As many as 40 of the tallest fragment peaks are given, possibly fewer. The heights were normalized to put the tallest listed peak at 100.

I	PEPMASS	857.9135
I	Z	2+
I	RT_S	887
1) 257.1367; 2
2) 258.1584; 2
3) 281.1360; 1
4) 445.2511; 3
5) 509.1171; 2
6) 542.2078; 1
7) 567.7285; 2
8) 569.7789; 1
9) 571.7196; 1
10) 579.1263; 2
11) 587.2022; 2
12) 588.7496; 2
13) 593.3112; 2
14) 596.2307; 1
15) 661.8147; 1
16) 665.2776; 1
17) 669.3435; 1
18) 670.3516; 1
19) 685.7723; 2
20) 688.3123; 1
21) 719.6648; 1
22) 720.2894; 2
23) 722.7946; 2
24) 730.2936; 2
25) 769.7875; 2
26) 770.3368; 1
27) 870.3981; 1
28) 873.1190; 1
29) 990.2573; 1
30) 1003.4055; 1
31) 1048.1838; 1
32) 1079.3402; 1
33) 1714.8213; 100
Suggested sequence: (-17.03)-QRYEQQASAPQAQAR (0.60)
Observed mass: 1713.812 Da
Annotated peaks: y4 at 445.2511 | y11-NH3^2 at 569.7789 | y6 at 670.3516 | b5 at 688.3123 | parent at 1714.8213

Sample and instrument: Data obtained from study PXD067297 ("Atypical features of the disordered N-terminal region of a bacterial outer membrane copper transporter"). organism=Caulobacter vibrioides NA1000. Sample details: strain: NA1000; medium: PYE. Protein cleavage by trypsin. Instrument used: timsTOF Pro.